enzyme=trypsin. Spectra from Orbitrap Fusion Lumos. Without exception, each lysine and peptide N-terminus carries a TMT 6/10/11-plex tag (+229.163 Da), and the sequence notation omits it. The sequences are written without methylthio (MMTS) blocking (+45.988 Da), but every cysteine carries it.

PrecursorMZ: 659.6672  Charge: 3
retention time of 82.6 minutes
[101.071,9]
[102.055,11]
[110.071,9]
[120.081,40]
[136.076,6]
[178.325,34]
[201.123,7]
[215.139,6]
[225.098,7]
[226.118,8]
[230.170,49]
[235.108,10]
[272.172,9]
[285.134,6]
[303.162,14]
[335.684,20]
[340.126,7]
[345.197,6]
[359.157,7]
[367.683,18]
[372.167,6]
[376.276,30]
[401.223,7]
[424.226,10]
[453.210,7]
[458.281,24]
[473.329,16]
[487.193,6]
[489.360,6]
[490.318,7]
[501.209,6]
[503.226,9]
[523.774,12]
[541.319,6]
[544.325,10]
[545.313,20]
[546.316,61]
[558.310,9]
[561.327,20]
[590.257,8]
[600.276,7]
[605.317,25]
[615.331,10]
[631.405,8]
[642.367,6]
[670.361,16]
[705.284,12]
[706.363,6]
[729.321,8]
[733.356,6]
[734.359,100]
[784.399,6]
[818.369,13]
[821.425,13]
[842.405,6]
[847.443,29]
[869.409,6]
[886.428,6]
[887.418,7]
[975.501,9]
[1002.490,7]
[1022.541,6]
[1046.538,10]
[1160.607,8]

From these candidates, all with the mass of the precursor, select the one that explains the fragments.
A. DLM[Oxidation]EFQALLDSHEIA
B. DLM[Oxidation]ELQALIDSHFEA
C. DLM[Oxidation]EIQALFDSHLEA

Pick B, DLM[Oxidation]ELQALIDSHFEA. Ion matches (b and y): 5 for A, 12 for B and 9 for C.

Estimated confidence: 99%
Peaks accounted for: 101.071 (Q immonium); 102.055 (E immonium); 110.071 (H immonium); 120.081 (F immonium); 230.170 (whole tag); 340.126 (DSH internal); 345.197 (b1); 372.167 (SHF internal); 453.210 (IDSH internal); 458.281 (b2); 487.193 (DSHF internal); 501.209 (SHFE internal); 503.226 (y4); 541.319 (b3-CH4SO); 590.257 (y5); 605.317 (b3); 670.361 (b4-CH4SO); 705.284 (y6); 706.363 (a4); 734.359 (b4); 818.369 (y7); 847.443 (b5); 975.501 (b6); 1002.490 (y9); 1046.538 (b7)